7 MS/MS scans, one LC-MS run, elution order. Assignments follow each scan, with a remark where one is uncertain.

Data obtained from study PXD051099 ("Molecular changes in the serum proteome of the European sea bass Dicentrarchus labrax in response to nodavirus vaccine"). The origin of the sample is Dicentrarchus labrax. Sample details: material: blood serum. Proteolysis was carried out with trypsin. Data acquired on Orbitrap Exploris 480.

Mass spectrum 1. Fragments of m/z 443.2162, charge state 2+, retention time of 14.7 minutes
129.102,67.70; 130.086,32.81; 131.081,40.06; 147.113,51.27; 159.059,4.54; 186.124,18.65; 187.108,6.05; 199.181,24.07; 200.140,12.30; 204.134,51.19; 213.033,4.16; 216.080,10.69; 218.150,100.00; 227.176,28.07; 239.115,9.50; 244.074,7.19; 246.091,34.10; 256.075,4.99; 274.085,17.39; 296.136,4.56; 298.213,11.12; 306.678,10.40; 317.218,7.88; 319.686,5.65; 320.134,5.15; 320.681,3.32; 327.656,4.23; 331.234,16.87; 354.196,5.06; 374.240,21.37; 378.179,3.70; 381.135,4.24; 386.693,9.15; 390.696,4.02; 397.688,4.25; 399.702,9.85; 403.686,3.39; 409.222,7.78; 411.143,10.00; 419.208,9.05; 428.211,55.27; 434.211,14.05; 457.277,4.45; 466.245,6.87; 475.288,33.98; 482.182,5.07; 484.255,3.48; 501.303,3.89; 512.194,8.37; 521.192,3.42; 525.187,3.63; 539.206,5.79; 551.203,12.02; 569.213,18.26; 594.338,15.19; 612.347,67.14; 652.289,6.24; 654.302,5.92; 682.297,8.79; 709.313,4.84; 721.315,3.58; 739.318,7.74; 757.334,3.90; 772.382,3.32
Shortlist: {"(+26.02)-SC(+57.02)HTGLGK": "fairly confident"}
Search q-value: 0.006
Explained peaks: 129.102 -> y1-H2O | 130.086 -> y1-NH3 | 147.113 -> y1 | 186.124 -> y2-H2O | 187.108 -> y2-NH3 | 204.134 -> y2 | 239.115 -> internal-HT | 246.091 -> a2 | 256.075 -> b2-H2O | 274.085 -> b2 | 296.136 -> internal-HTG | 306.678 -> y6++ | 317.218 -> y3 | 374.240 -> y4 | 378.179 -> y7-NH3++ | 386.693 -> y7++ | 409.222 -> internal-HTGL | 411.143 -> b3 | 434.211 -> precursor-H2O++ | 457.277 -> y5-H2O | 475.288 -> y5 | 512.194 -> b4 | 551.203 -> b5-H2O | 569.213 -> b5 | 594.338 -> y6-H2O | 612.347 -> y6 | 654.302 -> a6 | 682.297 -> b6 | 721.315 -> b7-H2O | 739.318 -> b7 | 772.382 -> y7

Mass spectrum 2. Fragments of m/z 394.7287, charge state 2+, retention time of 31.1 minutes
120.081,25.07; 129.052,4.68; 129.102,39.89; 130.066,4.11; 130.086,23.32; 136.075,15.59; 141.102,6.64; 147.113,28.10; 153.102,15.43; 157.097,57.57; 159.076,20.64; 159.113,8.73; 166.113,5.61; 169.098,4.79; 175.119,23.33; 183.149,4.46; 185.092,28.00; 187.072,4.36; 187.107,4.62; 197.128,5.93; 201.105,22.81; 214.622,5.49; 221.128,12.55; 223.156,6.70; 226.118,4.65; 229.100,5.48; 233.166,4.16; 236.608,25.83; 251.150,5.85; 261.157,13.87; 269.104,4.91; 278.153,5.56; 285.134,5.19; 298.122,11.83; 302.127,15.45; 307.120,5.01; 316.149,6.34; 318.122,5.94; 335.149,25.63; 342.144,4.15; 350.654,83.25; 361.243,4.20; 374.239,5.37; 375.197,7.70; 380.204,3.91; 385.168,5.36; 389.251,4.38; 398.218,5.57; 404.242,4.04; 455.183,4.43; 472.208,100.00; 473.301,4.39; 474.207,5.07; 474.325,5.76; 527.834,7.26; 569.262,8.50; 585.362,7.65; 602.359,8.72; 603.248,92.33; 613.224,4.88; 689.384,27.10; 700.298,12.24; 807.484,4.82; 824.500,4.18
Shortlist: {"VSEVLNK": "fairly confident"}
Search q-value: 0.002
Taxon: Dicentrarchus labrax
Explained peaks: 129.102 -> y1-H2O | 130.086 -> y1-NH3 | 147.113 -> y1 | 159.113 -> a2 | 169.098 -> b2-H2O | 187.107 -> b2 | 261.157 -> y2 | 316.149 -> b3 | 374.239 -> y3 | 473.301 -> y4 | 602.359 -> y5 | 689.384 -> y6

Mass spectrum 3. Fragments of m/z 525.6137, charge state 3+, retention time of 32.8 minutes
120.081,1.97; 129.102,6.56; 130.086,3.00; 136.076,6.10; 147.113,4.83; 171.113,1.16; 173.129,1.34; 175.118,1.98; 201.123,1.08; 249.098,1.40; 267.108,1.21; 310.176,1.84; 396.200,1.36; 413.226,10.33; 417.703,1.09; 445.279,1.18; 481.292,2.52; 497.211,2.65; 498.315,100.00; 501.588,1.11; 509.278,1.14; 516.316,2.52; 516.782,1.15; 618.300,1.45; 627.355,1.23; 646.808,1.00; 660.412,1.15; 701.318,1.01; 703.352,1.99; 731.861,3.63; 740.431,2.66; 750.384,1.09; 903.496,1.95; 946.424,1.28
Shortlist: {"GYRAPTGENLALQGK": "fairly confident"}
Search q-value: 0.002
Explained peaks: 129.102 -> y1-H2O | 130.086 -> y1-NH3 | 136.076 -> Y immonium | 147.113 -> y1 | 445.279 -> y4 | 516.316 -> y5 | 703.352 -> b7

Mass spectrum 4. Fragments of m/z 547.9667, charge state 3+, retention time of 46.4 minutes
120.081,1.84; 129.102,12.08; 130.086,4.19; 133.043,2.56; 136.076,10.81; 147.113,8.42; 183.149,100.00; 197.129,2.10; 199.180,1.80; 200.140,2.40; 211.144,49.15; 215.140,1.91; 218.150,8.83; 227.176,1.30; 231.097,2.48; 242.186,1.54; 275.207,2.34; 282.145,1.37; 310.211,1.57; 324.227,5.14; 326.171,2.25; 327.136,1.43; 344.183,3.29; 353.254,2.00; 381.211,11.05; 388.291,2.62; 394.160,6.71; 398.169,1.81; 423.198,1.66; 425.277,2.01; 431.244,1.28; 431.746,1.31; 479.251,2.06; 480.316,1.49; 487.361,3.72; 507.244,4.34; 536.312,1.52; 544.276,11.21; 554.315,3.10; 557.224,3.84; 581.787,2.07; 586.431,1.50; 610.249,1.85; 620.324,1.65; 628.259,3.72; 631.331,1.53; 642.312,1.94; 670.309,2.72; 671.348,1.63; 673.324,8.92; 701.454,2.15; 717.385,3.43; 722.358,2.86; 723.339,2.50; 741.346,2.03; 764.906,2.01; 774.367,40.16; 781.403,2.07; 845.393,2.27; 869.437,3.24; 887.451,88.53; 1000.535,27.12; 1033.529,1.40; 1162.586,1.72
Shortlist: {"ILT(-18.01)AVEGDC(+57.02)DVVLKK": "tentative"}
Explained peaks: 129.102 -> y1-H2O | 130.086 -> y1-NH3 | 133.043 -> C(cam) immonium | 147.113 -> y1 | 199.180 -> a2 | 227.176 -> b2 | 275.207 -> y2 | 310.211 -> b3 | 388.291 -> y3 | 431.244 -> y7++ | 431.746 -> y7++ isotope | 480.316 -> b5 | 487.361 -> y4 | 581.787 -> y10++ | 586.431 -> y5 | 631.331 -> y11++ | 701.454 -> y6 | 764.906 -> y14++ | 781.403 -> b8 | 1033.529 -> y9 | 1162.586 -> y10

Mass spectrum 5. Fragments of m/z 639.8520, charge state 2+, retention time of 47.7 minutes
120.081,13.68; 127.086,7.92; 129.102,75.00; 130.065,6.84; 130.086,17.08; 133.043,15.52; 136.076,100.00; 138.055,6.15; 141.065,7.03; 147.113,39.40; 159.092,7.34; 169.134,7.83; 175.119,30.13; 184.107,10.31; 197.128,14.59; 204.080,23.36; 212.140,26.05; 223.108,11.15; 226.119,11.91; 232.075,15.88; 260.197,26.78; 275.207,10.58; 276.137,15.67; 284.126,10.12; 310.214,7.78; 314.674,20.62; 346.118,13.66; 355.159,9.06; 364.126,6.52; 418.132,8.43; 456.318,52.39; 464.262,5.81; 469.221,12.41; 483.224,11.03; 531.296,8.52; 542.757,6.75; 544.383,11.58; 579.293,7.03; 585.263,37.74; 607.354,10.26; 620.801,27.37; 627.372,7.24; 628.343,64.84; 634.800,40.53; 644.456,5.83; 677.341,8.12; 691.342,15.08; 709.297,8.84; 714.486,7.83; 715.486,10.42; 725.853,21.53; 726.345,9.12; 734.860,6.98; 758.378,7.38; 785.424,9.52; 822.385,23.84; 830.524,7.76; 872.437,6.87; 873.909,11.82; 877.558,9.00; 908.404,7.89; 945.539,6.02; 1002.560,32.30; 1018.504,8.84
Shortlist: {"M(+15.99)KGDFNIPVIK picked at isotope +1": "confident"}
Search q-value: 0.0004
Explained peaks: 120.081 -> F immonium | 129.102 -> y1-H2O | 130.086 -> y1-NH3 | 147.113 -> y1 | 212.140 -> b2-CH4SO | 260.197 -> y2 | 276.137 -> b2 | 310.214 -> internal-IPV | 456.318 -> y4 | 607.354 -> precursor-CH4SO++ | 709.297 -> b6 | 758.378 -> b7-CH4SO | 822.385 -> b7 | 945.539 -> y8 | 1002.560 -> y9 | 1018.504 -> b9

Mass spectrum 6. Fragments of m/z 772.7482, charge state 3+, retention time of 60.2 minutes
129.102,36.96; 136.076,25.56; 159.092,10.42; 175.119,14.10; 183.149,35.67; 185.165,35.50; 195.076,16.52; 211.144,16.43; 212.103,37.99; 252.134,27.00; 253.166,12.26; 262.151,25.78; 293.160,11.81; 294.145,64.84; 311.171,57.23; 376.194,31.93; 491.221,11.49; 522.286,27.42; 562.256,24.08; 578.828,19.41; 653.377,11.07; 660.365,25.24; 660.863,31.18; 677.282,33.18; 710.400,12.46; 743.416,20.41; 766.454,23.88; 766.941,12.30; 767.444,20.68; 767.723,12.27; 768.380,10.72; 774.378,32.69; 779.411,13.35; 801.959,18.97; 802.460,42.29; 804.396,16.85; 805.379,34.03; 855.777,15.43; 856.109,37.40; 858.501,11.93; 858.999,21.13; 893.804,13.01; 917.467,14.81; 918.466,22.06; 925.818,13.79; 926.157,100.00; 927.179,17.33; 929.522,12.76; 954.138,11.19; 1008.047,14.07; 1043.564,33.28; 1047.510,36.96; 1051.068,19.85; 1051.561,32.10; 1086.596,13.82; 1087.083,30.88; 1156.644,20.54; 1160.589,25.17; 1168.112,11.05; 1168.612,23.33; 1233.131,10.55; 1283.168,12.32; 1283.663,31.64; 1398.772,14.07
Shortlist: {"LRPASQLYNIIEIKDAN(+0.98)SNR": "fairly confident", "LRPASQLYNIIEIKDANSN(+0.98)R": "doubtful"}
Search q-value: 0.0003
Explained peaks for the leading candidate: 136.076 -> Y immonium | 175.119 -> y1 | 253.166 -> b2-NH3 | 376.194 -> y3 | 491.221 -> y4 | 522.286 -> b9++ | 562.256 -> y5 | 578.828 -> b10++ | 653.377 -> b6 | 677.282 -> y6 | 766.454 -> b7 | 805.379 -> y7 | 918.466 -> y8 | 929.522 -> b8 | 1043.564 -> b9 | 1047.510 -> y9 | 1156.644 -> b10 | 1160.589 -> y10 | 1398.772 -> b12

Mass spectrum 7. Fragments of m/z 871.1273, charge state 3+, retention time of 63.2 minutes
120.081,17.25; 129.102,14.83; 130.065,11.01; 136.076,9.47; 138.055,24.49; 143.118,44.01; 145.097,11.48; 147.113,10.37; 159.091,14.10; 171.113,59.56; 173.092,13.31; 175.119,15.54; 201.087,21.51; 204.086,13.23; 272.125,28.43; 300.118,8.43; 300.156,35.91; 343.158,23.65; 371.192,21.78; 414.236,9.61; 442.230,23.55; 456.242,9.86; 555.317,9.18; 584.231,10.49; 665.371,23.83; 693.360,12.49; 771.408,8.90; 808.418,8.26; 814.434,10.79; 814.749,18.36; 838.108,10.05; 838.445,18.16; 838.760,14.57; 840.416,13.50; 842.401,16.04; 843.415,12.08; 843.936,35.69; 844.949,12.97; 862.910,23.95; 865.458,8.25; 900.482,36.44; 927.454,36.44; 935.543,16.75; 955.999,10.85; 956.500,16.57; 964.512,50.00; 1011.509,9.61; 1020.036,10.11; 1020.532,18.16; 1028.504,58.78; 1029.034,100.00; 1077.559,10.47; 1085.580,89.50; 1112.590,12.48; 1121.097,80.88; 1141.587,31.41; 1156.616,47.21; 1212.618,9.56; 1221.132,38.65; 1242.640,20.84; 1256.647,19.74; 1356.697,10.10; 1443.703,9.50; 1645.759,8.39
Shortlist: {"VAEAALEQINQDRTHGYILSLNR": "leaning"}
Explained peaks: 136.076 -> Y immonium | 143.118 -> a2 | 171.113 -> b2 | 173.092 -> internal-AE-CO | 175.119 -> y1 | 201.087 -> internal-AE | 272.125 -> internal-AEA | 300.156 -> b3 | 371.192 -> b4 | 414.236 -> a5 | 442.230 -> b5 | 555.317 -> b6 | 665.371 -> y11++ | 771.408 -> y20+++ | 838.108 -> y22+++ | 838.445 -> y22+++ isotope | 843.936 -> y14++ | 865.458 -> precursor-NH3+++ | 900.482 -> y15++ | 935.543 -> y8 | 955.999 -> y16-NH3++ | 956.500 -> y16-NH3++ isotope | 964.512 -> y16++ | 1020.036 -> y17-H2O++ | 1020.532 -> y17-NH3++ | 1029.034 -> y17++ | 1085.580 -> y18++ | 1112.590 -> y19-NH3++ | 1121.097 -> y19++ | 1156.616 -> y20++ | 1212.618 -> y21-NH3++ | 1221.132 -> y21++ | 1256.647 -> y22++